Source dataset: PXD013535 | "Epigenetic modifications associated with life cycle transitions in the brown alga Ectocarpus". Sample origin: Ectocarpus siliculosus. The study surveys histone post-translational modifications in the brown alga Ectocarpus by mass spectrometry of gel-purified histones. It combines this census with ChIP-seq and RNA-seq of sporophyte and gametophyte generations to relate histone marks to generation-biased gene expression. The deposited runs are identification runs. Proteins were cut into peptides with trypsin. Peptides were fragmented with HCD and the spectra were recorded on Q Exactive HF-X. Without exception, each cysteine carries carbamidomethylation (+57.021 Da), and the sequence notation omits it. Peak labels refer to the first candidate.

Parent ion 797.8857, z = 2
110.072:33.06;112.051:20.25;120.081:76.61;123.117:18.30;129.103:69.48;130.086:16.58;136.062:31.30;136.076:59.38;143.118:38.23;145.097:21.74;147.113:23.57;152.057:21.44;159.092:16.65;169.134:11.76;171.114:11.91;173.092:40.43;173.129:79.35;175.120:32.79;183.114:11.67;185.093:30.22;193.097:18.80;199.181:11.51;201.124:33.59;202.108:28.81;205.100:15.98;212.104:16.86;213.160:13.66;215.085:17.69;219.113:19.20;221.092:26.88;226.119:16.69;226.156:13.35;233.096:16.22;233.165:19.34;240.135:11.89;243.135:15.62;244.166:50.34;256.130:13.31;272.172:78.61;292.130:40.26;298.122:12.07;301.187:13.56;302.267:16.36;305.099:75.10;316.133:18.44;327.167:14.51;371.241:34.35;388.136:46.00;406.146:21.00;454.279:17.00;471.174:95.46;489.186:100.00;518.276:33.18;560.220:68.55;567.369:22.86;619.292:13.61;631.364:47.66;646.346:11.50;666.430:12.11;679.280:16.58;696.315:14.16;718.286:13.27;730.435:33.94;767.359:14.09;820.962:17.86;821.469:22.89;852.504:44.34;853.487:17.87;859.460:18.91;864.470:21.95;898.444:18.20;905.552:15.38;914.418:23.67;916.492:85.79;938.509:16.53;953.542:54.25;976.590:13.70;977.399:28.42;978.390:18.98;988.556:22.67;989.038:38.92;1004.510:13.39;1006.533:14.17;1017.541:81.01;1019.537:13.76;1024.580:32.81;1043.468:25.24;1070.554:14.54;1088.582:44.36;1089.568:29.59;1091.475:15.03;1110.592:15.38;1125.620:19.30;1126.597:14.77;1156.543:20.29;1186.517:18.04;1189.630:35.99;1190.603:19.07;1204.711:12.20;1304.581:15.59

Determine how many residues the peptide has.
Its length is 14 residues.

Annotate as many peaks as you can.
175.120 (y1 +R), 272.172 (y2 +P), 371.241 (y3 +V), 518.276 (y4 +M(ox)), 631.364 (y5 +I), 730.435 (y6 +V), 916.492 (y8 +GE), 1017.541 (y9 +T), 1088.582 (y10 +A), 1189.630 (y11 +T), 305.099 (b2 +(ac)-MM), 406.146 (b3 +T), 679.280 (b6 +TAT), 454.279 (y4-64), 666.430 (y6-64), 953.542 (y9-64), 1024.580 (y10-64), 388.136 (b3-18), 489.186 (b4-18), 560.220 (b5-18), 718.286 (b7-18)

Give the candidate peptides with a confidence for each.
1. (ac)-MMTTATGEVIM(ox)VPR (confidence 99%)

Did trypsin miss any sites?
None were missed.